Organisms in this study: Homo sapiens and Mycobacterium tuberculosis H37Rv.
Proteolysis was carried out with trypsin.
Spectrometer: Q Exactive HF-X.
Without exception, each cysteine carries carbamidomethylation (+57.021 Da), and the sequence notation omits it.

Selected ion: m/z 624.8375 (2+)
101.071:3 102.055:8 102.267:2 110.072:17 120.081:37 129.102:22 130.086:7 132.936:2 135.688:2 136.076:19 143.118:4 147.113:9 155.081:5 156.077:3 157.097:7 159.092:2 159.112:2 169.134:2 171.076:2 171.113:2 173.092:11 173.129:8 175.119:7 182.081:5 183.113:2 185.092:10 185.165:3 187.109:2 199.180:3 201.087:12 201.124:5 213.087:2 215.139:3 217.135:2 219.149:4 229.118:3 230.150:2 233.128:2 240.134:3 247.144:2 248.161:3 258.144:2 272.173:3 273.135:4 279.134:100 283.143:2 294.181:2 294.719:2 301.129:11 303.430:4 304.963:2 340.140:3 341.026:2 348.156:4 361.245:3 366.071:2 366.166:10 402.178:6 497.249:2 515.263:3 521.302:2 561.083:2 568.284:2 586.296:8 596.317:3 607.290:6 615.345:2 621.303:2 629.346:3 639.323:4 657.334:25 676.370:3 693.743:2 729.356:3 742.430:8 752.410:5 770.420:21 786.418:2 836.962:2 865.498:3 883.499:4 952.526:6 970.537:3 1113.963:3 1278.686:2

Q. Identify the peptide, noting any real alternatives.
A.
1. HYTIAALLSPY | very strong

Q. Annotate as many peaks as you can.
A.
110.072	immonium H
136.076	immonium Y
157.097	int. SP-CO
173.129	int. LS-CO
182.081	y1
183.113	int. LS-H2O
185.092	int. SP
201.124	int. LS
215.139	int. TI
273.135	a2
279.134	y2
301.129	b2
348.156	y3-H2O
366.166	y3
402.178	b3
497.249	b4-H2O
515.263	b4
568.284	b5-H2O
586.296	b5
639.323	b6-H2O
657.334	b6
742.430	a7
752.410	b7-H2O
770.420	b7
865.498	b8-H2O
883.499	b8
952.526	b9-H2O
970.537	b9

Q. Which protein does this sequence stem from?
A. Transthyretin (TTR, O46375, Bos taurus), residues 124 to 134.

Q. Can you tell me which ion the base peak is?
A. For m/z 279.134, the assignment is y2: the last 2 residues (PY), charge 1+.

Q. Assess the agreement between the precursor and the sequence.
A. Against the calculated m/z of 624.8348, the error is +4.3 ppm.

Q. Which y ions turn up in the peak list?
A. y1, y2 and y3.